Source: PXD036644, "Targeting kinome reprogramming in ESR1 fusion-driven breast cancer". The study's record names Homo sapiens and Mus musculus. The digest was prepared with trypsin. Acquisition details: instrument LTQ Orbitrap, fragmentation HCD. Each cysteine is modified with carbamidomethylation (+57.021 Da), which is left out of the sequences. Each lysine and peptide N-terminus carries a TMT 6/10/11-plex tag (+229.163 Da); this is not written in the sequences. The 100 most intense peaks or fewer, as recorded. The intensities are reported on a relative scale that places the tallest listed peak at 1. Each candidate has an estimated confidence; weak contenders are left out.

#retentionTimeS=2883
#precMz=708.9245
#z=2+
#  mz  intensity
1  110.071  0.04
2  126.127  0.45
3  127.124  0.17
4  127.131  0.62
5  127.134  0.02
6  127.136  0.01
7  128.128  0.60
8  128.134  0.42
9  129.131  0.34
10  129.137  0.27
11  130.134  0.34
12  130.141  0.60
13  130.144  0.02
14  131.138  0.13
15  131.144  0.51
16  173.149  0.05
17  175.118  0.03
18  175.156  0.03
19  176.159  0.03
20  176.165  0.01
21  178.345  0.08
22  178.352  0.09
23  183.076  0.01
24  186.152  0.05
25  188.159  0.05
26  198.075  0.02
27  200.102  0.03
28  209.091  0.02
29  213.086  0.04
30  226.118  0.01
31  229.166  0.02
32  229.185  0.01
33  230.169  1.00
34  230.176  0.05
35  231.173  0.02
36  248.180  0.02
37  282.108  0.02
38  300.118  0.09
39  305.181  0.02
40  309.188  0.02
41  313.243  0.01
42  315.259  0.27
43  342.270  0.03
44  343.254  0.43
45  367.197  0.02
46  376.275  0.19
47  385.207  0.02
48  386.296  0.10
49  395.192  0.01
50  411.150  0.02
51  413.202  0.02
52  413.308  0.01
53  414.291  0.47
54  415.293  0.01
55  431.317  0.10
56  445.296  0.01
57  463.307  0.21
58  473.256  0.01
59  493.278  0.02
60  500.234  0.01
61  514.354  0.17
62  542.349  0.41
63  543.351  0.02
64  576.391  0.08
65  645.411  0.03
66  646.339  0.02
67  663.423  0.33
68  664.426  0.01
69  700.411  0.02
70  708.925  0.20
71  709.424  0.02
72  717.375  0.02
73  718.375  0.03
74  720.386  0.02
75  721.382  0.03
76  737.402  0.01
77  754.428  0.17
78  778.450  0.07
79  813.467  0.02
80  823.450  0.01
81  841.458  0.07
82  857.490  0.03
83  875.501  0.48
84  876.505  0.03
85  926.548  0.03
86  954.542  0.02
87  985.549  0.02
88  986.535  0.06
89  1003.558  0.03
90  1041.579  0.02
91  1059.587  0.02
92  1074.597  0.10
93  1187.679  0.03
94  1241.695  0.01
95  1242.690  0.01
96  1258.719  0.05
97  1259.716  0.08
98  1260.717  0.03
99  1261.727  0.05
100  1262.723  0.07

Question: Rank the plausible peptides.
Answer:
1. LAQPDSLSK, probability 99%

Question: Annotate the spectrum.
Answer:
230.17 → tag ion
127.13 → reporter
128.13 → reporter
130.14 → reporter
131.14 → reporter
875.50 → y6
414.29 → b2
126.13 → reporter
343.25 → b1
128.13 → reporter
542.35 → b3
130.13 → reporter
129.13 → reporter
663.42 → y4
129.14 → reporter
315.26 → a1
463.31 → y2
708.93 → precursor(2+)
376.28 → y1
514.35 → a3
127.12 → reporter
754.43 → b5
131.14 → reporter
386.30 → a2
1074.60 → y8
300.12 → internal PDS
576.39 → y3
841.46 → b6
778.45 → y5
986.54 → y7-NH3
213.09 → internal PD
876.51 → y6 iso1
857.49 → y6-H2O
200.10 → internal AQ
1003.56 → y7
926.55 → a7
645.41 → y4-H2O
813.47 → a6
954.54 → b7
985.55 → y7-H2O
282.11 → internal PDS-H2O
231.17 → tag ion iso1
700.41 → precursor-NH3(2+)
130.14 → reporter
127.13 → reporter
543.35 → b3 iso1
493.28 → y7-H2O(2+)
1041.58 → b8
709.42 → precursor(2+) iso1
413.20 → internal PDSL
226.12 → internal QP
737.40 → b5-NH3
500.23 → internal PDSLS
664.43 → y4 iso1
445.30 → y2-H2O
127.14 → reporter
415.29 → b2 iso1
823.45 → b6-H2O

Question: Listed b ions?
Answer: b1, b2, b3, b5, b6, b7 and b8.

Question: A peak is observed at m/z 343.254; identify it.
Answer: The ion observed at m/z 343.254 is b1. It represents the first residue (L), charge 1+.